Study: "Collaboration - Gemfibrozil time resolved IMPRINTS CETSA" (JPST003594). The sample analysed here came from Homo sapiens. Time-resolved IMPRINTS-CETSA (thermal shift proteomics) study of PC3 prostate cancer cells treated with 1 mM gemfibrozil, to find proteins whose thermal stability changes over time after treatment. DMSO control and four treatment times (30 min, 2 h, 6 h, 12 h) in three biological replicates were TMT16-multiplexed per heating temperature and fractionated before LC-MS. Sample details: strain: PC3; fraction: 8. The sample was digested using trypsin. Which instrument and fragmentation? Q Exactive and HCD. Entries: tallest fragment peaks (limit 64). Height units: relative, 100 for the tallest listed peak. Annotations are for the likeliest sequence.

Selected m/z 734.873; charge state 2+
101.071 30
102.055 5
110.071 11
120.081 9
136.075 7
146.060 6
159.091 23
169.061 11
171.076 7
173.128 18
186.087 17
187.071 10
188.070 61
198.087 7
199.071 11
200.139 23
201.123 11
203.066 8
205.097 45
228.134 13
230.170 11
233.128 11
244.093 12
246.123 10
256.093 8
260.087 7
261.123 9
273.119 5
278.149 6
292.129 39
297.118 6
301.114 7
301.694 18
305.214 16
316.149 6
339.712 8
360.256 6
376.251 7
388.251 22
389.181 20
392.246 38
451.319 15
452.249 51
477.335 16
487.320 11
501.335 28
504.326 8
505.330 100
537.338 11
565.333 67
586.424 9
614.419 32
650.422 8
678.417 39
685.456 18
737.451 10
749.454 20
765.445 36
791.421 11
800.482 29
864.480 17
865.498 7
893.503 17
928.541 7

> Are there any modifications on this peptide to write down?
Yes, modified as follows: a TMTpro tag on the N-terminus and oxidation on M1.

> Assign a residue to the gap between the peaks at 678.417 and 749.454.
A difference of 71.037 is observed; it matches alanine (A), residue mass 71.037.

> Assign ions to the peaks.
b2 = 565.33; b1 = 452.25; y1 = 205.10; y2 = 292.13; b3 = 678.42; b3-CH4SO = 614.42; imm Q = 101.07; b5-CH4SO = 800.48; b2-CH4SO = 501.34; imm W = 159.09; b4 = 749.45; b4-CH4SO = 685.46; b5 = 864.48; intact tag = 305.21; a2 = 537.34; a3 = 650.42; int DQG = 301.11; b6-CH4SO = 928.54; int GQS = 273.12

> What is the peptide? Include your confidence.
1. [+304.2071]-M[+15.9949]LLADQGQSW, probability 99%

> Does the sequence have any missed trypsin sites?
There are none.

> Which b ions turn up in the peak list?
b1, b2, b3, b4 and b5.

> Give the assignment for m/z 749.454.
m/z: 749.454 | Ion: b4 | Description: the first 4 residues (MLLA), charge 1+

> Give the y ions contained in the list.
y1 and y2.